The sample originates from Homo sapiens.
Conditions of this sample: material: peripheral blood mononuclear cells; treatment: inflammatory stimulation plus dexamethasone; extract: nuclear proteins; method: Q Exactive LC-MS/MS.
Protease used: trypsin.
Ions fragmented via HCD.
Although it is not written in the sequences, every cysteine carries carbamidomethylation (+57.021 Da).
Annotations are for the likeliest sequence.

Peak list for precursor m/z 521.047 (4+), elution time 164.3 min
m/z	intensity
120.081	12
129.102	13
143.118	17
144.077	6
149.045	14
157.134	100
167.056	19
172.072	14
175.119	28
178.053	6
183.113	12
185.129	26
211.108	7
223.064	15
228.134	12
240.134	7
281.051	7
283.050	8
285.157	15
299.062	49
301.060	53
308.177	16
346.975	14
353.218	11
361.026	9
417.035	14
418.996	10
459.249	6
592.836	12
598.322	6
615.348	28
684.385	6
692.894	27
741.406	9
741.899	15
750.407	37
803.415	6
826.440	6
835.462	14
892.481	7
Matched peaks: 120.081: imm(F), 144.077: int NG-28, 157.134: a2, 172.072: int NG, 175.119: y1, 185.129: b2, 228.134: int LN, 285.157: int LNG, 308.177: y4(2+), 592.836: y9(2+), 598.322: y4-17, 615.348: y4, 684.385: y11-17(2+), 692.894: y11(2+), 741.406: y12-18(2+), 741.899: y12-17(2+), 750.407: y12(2+), 835.462: y14(2+), 892.481: y15(2+)
Suggested sequence: AILNGIDSINKVLDHFRR
Probability: 0.90
Next best: n/a
Modified residues: none
Monoisotopic mass: 2080.1542 Da
Explained intensity: 56%
Bonds covered: 8 of 17
Protein match: Structural maintenance of chromosomes protein 3 (SMC3, Q9UQE7)
Taxon: Homo sapiens
Observed mass: 2080.159 Da
Order not shown by the fragments: A1-I2, G5-I6, S8-I9, N10-D14, H15-R17